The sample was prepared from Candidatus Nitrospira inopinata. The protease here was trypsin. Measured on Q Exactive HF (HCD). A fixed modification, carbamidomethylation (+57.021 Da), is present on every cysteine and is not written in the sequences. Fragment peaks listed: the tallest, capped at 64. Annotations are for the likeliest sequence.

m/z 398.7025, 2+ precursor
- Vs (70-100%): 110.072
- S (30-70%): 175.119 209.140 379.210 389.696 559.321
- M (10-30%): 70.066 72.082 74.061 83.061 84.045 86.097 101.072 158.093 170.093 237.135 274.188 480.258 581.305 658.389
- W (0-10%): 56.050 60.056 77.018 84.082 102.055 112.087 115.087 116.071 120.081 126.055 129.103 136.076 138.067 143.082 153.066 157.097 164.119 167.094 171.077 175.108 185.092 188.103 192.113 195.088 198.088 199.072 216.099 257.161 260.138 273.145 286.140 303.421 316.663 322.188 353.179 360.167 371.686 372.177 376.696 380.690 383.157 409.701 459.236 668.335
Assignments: 74.061 imm(T) | 84.045 imm(Q-NH3) | 101.072 a(1) | 112.087 imm(R-NH3) | 120.081 imm(F) | 158.093 y(1)-NH3 | 175.119 y(1) | 188.103 a(2) | 198.088 b(2)-H2O | 199.072 b(2)-NH3 | 216.099 b(2) | 322.188 y(2) | 379.210 y(3) | 389.696 p-H2O²⁺ | 480.258 y(4) | 581.305 y(5) | 668.335 y(6)
Candidates: {"QSTTGFR": "99%"}
Elemental formula: C33H53N11O12 | Calculated monoisotopic mass: 795.3875 Da | Intensity explained: 33% | Bonds covered: 6 of 6 | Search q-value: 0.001 | Taxon: Candidatus Nitrospira | Neutral mass: 795.390 Da